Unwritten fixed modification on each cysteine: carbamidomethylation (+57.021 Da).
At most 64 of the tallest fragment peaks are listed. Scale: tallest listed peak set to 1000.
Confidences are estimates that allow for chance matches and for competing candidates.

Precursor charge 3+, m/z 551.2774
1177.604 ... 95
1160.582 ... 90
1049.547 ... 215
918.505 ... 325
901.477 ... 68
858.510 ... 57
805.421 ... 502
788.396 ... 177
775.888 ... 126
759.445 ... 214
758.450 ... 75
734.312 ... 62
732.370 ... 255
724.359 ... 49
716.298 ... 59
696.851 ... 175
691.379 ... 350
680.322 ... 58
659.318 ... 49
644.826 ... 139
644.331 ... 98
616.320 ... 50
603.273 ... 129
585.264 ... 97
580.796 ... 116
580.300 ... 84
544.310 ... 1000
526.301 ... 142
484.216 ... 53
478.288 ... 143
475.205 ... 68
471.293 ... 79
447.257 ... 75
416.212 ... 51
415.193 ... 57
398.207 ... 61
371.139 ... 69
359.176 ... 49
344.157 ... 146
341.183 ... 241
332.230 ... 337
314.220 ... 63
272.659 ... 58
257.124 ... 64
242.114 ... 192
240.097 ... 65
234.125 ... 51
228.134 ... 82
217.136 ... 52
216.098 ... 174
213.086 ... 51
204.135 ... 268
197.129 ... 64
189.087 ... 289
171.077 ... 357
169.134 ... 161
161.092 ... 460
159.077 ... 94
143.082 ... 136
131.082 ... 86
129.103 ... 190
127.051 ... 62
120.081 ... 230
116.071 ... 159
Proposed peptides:
1) TSASQQMLNFPDKGK 0.99
Molecular formula: C70H114N20O24S; Calculated mass: 1650.8036 Da; Explained intensity: 81%; Source protein: SWI/SNF complex subunit SMARCC2 (SMARCC2, Q8TAQ2); Measured neutral mass: 1650.810 Da; Order not fixed by the main ion series: S4-Q5, G14-K15
Annotated peaks: F immonium = 120.081, y1-18 = 129.103, SA-28 internal = 131.082, SA internal = 159.077, a2 = 161.092, b2-18 = 171.077, b2 = 189.087, y2 = 204.135, PD internal = 213.086, SQ internal = 216.098, LN internal = 228.134, b3-18 = 242.114, QQ internal = 257.124, y5^2 = 272.659, y3-18 = 314.220, y3 = 332.230, PDK internal = 341.183, SQQ internal = 344.157, MLN internal = 359.176, ASQQ internal = 415.193, y4 = 447.257, y5-18 = 526.301, y5 = 544.310, y10-18^2 = 580.300, y10-17^2 = 580.796, b6-18 = 585.264, b6 = 603.273, y11-18^2 = 644.331, y11-17^2 = 644.826, y6 = 691.379, y12^2 = 696.851, b7-18 = 716.298, y13^2 = 732.370, b7 = 734.312, y14^2 = 775.888, y7-17 = 788.396, y7 = 805.421, y8-17 = 901.477, y8 = 918.505, y9 = 1049.547, y10-17 = 1160.582, y10 = 1177.604

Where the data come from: The sample under study is from Homo sapiens. Fragmentation used: HCD.